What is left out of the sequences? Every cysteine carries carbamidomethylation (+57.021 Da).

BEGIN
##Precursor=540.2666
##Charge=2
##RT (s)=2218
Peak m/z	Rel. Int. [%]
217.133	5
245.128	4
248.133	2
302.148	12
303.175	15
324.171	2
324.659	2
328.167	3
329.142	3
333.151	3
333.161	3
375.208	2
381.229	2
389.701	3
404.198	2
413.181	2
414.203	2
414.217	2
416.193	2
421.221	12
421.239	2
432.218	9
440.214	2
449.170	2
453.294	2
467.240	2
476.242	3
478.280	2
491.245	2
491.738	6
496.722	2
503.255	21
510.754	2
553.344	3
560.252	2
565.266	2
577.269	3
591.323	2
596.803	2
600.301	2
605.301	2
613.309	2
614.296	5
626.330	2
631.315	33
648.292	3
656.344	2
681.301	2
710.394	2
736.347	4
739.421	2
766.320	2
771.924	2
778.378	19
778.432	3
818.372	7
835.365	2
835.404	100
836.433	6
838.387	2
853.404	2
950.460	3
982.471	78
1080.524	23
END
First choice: PFGFQAEQR - confident, 99%
Modified residues: none | Chemical formula: C49H70N14O14 | Theoretical neutral mass: 1078.5196 Da | Intensity explained: 72% | Bond coverage: 7 of 8 | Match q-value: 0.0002 | Peptide ends: one end was not made by the enzyme | Stretches of unproven order: Q8-R9
Peak annotations:
m/z 217.133: a2
m/z 245.128: b2
m/z 302.148: b3
m/z 303.175: y2
m/z 329.142: int. QAE
m/z 414.203: y3-H2O
m/z 432.218: y3
m/z 491.738: y8++
m/z 503.255: y4
m/z 560.252: b5-NH3
m/z 577.269: b5
m/z 613.309: y5-H2O
m/z 614.296: y5-NH3
m/z 631.315: y5
m/z 778.378: y6
m/z 818.372: y7-NH3
m/z 835.404: y7
m/z 982.471: y8

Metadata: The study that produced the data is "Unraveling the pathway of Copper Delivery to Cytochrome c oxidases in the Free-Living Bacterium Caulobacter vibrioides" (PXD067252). Organism(s): Caulobacter vibrioides NA1000. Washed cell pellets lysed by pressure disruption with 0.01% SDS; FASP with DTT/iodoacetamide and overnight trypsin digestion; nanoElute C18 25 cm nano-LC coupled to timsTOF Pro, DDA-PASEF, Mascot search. Sample conditions: strain: NA1000; material: whole cells. Digestion: trypsin. Mass spectrometer used: timsTOF Pro.